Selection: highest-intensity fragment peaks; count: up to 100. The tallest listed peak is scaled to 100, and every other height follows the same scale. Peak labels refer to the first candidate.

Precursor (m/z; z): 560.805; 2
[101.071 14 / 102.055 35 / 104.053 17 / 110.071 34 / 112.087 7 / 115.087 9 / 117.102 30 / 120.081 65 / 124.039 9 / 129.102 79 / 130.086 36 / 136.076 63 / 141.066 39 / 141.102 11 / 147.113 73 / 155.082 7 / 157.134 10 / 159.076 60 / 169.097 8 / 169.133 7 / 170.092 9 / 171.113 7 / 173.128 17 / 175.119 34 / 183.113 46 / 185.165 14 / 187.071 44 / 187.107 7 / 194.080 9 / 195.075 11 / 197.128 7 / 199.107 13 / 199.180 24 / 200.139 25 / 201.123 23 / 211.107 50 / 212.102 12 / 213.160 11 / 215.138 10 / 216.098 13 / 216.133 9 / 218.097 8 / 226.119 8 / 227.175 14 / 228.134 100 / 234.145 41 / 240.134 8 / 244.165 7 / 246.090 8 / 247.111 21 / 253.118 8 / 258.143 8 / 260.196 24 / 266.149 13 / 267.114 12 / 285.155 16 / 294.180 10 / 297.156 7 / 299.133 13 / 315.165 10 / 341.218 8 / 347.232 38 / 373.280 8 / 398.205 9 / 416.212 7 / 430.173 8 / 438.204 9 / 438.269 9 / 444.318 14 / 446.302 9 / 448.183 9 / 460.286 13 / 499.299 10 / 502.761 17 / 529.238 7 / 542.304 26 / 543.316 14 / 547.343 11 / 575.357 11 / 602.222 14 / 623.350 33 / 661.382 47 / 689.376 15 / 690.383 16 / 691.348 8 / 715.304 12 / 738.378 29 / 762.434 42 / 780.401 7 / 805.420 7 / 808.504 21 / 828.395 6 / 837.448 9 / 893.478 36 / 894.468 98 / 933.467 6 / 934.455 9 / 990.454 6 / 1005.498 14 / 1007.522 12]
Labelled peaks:
y(1) +K: 147.113
y(2) +S: 234.145
y(3) +L: 347.232
y(4) +V: 446.302
y(5) +T: 547.343
y(6) +N: 661.382
y(7) +T: 762.434
y(8) +M: 893.478
y(9) +N: 1007.522
b(2) +LN: 228.134
y(1)-H2O: 129.102
y(1)-NH3: 130.086
y(2)-H2O: 216.133
b(2)-NH3: 211.107
a(2): 200.139
internal NTV-H2O: 297.156
internal NTV: 315.165
internal TNTV: 416.212
internal MTNT: 448.183
immonium M: 104.053
Proposed sequence: LNMTNTVLSK
How sure: 0.99
Runners-up: -
Mods: none
Elemental formula: C47H85N13O16S
Intensity explained: 32%
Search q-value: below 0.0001
Protein: Bifunctional glutamate/proline--tRNA ligase (GluProRS, P28668)
Position in protein: 432-441
Species: Drosophila melanogaster
Neutral mass: 1119.595 Da

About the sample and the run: organism=Drosophila melanogaster. Proteins were subjected to digestion with trypsin. The measurements used Q Exactive as the mass spectrometer and HCD for fragmentation.